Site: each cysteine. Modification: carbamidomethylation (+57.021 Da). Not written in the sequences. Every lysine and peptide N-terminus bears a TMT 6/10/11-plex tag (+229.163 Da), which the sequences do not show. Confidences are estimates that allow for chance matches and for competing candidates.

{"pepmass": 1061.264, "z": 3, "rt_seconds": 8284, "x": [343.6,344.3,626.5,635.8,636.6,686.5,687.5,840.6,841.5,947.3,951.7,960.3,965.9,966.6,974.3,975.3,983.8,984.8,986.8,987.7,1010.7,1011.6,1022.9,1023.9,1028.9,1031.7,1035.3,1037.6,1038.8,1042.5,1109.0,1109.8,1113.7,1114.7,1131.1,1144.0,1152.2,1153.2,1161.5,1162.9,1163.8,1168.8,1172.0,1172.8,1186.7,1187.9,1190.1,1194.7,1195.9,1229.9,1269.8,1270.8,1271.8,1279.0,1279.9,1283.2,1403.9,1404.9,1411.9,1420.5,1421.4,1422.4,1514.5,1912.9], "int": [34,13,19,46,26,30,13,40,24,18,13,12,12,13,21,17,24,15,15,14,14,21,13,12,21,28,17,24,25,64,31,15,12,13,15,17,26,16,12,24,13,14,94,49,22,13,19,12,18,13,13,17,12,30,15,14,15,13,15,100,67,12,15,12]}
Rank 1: IPADVDPLAITSSLSSDGVLTVN[+0.9840]GPRK, very low, 35% / none of these, medium, 65%
What each peak is:
1420.5  y26++
1172.0  y21++
840.6  b6
343.6  b1
1279.0  y23++
686.5  y4
983.8  y7-H2O
841.5  b6 isotope
1162.9  y21-H2O++
626.5  b4
1195.9  y9-H2O
1270.8  y10
1403.9  b26++
984.8  y7-H2O isotope
1114.7  y8
687.5  y4 isotope
1271.8  y10 isotope

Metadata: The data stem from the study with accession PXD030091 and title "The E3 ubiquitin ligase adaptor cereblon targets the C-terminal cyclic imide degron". Organisms in this study: Homo sapiens and Bos taurus. Experimental condition: material: eye lens; extract: tryptic peptides, high-pH reversed-phase fraction; fraction: 4. Proteins were proteolysed with trypsin. For these measurements the instrument was Orbitrap Fusion Lumos and fragmentation was done by CID. Fragment masses are of low resolution, good to about 0.5 m/z.